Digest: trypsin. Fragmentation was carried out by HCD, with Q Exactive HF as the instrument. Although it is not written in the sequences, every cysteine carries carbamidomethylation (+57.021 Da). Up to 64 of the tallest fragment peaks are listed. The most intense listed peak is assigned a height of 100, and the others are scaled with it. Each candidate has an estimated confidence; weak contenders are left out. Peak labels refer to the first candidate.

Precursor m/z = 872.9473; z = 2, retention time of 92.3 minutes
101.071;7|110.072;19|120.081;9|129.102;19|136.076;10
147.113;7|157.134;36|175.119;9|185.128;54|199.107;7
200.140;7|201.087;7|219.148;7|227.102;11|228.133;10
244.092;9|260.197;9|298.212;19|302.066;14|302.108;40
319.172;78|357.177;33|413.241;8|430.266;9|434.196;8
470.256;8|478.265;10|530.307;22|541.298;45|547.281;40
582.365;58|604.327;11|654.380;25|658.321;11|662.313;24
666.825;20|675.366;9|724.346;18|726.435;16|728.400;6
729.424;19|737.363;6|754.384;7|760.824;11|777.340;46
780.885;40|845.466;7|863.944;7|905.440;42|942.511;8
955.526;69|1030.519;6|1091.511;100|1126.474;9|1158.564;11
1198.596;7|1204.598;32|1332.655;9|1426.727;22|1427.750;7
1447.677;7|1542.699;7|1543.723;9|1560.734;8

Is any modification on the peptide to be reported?
No modification to report.

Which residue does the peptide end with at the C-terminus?
The residue is arginine (R).

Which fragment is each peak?
* 175.119 = y1 +R
* 319.172 = y3 +SG
* 434.196 = y4 +D
* 547.281 = y5 +L
* 662.313 = y6 +D
* 777.340 = y7 +D
* 905.440 = y8 +K
* 1091.511 = y9 +W
* 1204.598 = y10 +I
* 1332.655 = y11 +Q
* 666.825 = y11²⁺
* 1447.677 = y12 +D
* 724.346 = y12²⁺
* 780.885 = y13²⁺ +L
* 185.128 = b2 +AI
* 298.212 = b3 +L
* 413.241 = b4 +D
* 541.298 = b5 +Q
* 654.380 = b6 +I
* 1198.596 = b10
* 1426.727 = b12 +LD
* 658.321 = y11-NH3²⁺
* 1543.723 = y13-NH3
* 157.134 = a2
* 863.944 = p-H2O²⁺
* 244.092 = internal DQ
* 357.177 = internal LDQ
* 101.071 = immonium Q

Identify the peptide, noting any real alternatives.
AILDQIWKDDLDSGR
Chance of being right: 99%
Could also be: none found

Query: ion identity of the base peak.
At m/z 1091.511 the ion is y9, which denotes the last 9 residues (WKDDLDSGR), charge 1+.

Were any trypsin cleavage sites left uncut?
The count is 1, after K8.

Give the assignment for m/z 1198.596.
You are looking at b10 at m/z 1198.596, which corresponds to the first 10 residues (AILDQIWKDD), charge 1+.

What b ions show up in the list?
b2, b3, b4, b5, b6, b10 and b12.